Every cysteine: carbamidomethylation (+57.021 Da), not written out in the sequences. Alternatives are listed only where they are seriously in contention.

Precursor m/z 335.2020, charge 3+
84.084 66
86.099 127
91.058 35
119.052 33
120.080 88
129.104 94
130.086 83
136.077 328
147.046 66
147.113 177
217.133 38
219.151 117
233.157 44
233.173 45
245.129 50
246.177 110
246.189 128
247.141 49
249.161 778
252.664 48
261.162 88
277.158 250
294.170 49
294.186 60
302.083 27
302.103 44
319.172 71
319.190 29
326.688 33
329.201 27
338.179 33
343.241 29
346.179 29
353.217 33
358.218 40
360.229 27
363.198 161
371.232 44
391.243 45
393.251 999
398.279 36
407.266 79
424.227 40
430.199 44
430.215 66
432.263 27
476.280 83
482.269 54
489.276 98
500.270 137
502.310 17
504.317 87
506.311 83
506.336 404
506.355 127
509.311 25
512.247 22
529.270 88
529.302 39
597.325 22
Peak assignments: 147.113 [y1 +K] | 294.186 [y2 +F] | 407.266 [y3 +L] | 504.317 [y4 +P] | 252.664 [y4 2+] | 371.232 [b3 +KIE] | 500.270 [b4 +E] | 597.325 [b5 +P] | 129.104 [y1-H2O] | 130.086 [y1-NH3] | 277.158 [y2-NH3] | 353.217 [b3-H2O] | 482.269 [b4-H2O] | 329.201 [p-H2O 3+] | 86.099 [L/I immonium] | 120.080 [F immonium]
Peptide call: KIEEPLFK
Assignment confidence: fairly confident
Calculated monoisotopic mass: 1002.5750 Da
Bonds covered: 5 of 7
Species: Homo sapiens
Order not fixed by the main ion series: K1-E3

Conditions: Origin (species): Homo sapiens. Human dermal fibroblast proteome digested, analysed without prefractionation on a two-meter-long monolithic silica C18 capillary column coupled to a TripleTOF 5600; searched with ProteinPilot, X!Tandem and Comet at 1% FDR. Enzyme: trypsin. The spectra were recorded on TripleTOF 5600.